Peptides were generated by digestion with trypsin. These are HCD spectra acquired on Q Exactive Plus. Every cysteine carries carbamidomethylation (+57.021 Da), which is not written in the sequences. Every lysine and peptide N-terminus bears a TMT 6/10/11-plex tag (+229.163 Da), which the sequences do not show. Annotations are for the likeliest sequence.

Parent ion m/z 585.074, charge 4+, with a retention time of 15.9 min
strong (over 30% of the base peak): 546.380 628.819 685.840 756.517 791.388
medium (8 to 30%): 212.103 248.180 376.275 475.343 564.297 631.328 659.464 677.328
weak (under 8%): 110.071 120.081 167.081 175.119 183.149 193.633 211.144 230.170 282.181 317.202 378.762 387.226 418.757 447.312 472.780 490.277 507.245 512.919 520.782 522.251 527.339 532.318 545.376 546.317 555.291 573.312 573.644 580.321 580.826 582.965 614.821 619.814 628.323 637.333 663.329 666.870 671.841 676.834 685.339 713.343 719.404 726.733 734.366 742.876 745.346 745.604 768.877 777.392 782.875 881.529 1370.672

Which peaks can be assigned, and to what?
376.275 y1 +K
475.343 y2 +V
546.380 y3 +A
659.464 y4 +L
756.517 y5 +P
378.762 y5 2+
520.782 b7 2+
564.297 b8 2+ +S
628.819 b9 2+ +E
1370.672 b10 +N
685.840 b10 2+
734.366 b11 2+ +P
791.388 b12 2+ +N
555.291 b8-H2O 2+
619.814 b9-H2O 2+
676.834 b10-H2O 2+
677.328 b10-NH3 2+
782.875 b12-NH3 2+
183.149 int(PL-CO)
211.144 int(PL)
212.103 int(NP)
282.181 int(PLA)
230.170 cleaved tag

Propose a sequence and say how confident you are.
ERPTPETSENPNPLAVK
ID confidence: confident, 99%

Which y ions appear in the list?
y1, y2, y3, y4 and y5.

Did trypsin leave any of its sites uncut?
No site was missed.